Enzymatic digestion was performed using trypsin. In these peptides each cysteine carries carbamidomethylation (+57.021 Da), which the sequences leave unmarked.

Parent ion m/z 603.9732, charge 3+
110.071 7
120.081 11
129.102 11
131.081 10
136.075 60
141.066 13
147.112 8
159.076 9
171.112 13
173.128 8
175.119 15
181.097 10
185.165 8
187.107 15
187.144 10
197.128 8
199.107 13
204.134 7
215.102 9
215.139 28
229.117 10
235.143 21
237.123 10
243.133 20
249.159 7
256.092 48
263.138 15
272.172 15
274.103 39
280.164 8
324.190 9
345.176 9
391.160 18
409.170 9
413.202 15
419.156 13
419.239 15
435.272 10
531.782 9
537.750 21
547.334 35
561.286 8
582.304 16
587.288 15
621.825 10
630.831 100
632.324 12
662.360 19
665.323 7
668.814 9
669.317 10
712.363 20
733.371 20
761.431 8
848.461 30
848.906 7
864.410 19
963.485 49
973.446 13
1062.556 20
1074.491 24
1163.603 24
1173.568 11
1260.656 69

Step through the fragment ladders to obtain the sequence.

Precursor m/z = 603.9732, charge = 3+, neutral mass = 1808.898 Da.

y ladder, read from the C-terminal end, beginning with water plus a proton (19.018):
y1 175.119: +156.101 = R
y2 272.172: +97.053 = P
y3 419.239: +147.067 = F
y4 547.334: +128.095 = K
y5 662.360: +115.026 = D
y6 761.431: +99.071 = V
y7 848.461: +87.030 = S
y8 963.485: +115.024 = D
y9 1062.556: +99.071 = V
y10 1163.603: +101.047 = T
y11 1260.656: +97.053 = P
The gap from the last y ion to the whole peptide (MH+) is 549.25, which corresponds to an open gap

Result: {549.25}PTVDSVDKFPR, incomplete where a mass is shown.

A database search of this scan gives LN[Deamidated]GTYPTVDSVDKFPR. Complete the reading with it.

- LN[Deamidated]GTY: calculated 549.243, observed 549.25
The whole peptide comes to 1808.894 Da, against 1808.898 measured.

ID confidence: 99%
Marked peaks: 120.081 imm. F; 131.081 internal GT-CO; 136.075 imm. Y; 141.066 internal GT-H2O; 159.076 internal GT; 171.112 internal PT-CO; 175.119 y1; 181.097 internal PT-H2O; 187.107 internal SV; 199.107 internal PT; 215.102 internal VD; 229.117 b2; 256.092 internal N[Deamidated]GT-H2O; 272.172 y2; 274.103 internal N[Deamidated]GT; 413.202 internal PTVD; 419.239 y3; 531.782 y9(2+); 547.334 y4; 582.304 y10(2+); 621.825 y11-H2O(2+); 630.831 y11(2+); 662.360 y5; 712.363 y12(2+); 761.431 y6; 848.461 y7; 848.906 y15(2+); 963.485 y8; 1062.556 y9; 1163.603 y10; 1260.656 y11